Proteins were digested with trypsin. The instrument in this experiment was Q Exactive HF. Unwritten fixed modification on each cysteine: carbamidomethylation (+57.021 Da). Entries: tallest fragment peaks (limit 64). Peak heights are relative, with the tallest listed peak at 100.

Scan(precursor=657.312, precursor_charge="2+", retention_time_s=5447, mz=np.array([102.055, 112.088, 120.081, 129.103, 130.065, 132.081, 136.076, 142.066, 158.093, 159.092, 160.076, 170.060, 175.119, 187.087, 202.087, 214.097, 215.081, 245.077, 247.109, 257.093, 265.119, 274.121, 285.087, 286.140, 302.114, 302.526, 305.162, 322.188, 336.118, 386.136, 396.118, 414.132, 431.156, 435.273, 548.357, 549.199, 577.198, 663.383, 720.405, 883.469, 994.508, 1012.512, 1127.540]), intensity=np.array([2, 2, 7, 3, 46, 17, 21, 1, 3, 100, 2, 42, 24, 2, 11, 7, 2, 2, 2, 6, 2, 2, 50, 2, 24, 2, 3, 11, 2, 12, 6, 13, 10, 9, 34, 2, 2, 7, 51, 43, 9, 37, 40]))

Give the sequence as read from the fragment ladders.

The precursor at m/z 657.312, charge 2+, has a neutral mass of 1312.609 Da.

y ions in order from the C-terminus, measured from water plus a proton (19.018):
y1 175.119: +156.101 = R
y2 322.188: +147.069 = F
y3 435.273: +113.085 = L/I
y4 548.357: +113.084 = L/I
y5 663.383: +115.026 = D
y6 720.405: +57.022 = G
y7 883.469: +163.064 = Y
y8 1012.512: +129.043 = E
y9 1127.540: +115.028 = D
Mass difference, last y ion to MH+: 186.08 = W

The b ions, taken from the N-terminus, build up from a proton (1.007):
b2 302.114: +301.107 = tentatively D + W, order unknown
b3 431.156: +129.042 = E

WDEYGDLLFR, calculated mass 1312.609 Da, is the peptide that was matched. The masses do not tell L from I, so that choice is not read from the ladders.

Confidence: almost certain, 99%
Fragment annotation: imm. E (102.055); imm. R-NH3 (112.088); imm. F (120.081); imm. Y (136.076); y1-NH3 (158.093); imm. W (159.092); y1 (175.119); internal DE (245.077); a2 (274.121); internal GDL (286.140); b2 (302.114); y2-NH3 (305.162); y2 (322.188); internal YGD (336.118); b3 (431.156); y3 (435.273); y4 (548.357); y5 (663.383); y6 (720.405); y7 (883.469); y8-H2O (994.508); y8 (1012.512); y9 (1127.540)